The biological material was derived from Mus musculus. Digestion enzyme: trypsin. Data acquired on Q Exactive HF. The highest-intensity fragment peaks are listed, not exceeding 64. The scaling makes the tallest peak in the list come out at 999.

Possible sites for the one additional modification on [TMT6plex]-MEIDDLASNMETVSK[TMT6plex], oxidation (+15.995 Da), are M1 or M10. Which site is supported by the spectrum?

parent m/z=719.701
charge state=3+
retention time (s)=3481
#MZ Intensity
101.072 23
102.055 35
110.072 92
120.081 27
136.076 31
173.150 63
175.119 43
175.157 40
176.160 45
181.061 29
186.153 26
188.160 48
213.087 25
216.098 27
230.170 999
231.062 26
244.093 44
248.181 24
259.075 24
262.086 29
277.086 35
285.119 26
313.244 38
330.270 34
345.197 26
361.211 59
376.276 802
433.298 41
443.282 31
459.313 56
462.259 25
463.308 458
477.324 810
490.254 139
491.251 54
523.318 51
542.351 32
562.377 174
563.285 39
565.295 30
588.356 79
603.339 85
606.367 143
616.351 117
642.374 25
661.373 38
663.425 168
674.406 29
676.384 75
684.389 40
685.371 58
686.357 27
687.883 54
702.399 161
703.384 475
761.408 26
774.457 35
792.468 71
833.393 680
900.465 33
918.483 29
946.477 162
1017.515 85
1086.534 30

Modification at M10 explains b2 at 490.254, b5 at 833.393 and b6 at 946.477; modification at M1 does not. It is on M10, making the peptide [TMT6plex]-MEIDDLASNM[Oxidation]ETVSK[TMT6plex].

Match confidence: 99%
What each peak is:
230.170 cleaved tag
376.276 y1
833.393 b5
463.308 y2
562.377 y3
663.425 y4
946.477 b6
490.254 b2
1017.515 b7
603.339 b3
792.468 y5
361.211 b1
774.457 y5-H2O
102.055 imm(E)
277.086 int M[Oxidation]E
1086.534 b8-H2O
918.483 a6
262.086 int NM[Oxidation]
231.062 int DD
462.259 a2
259.075 int M[Oxidation]E-H2O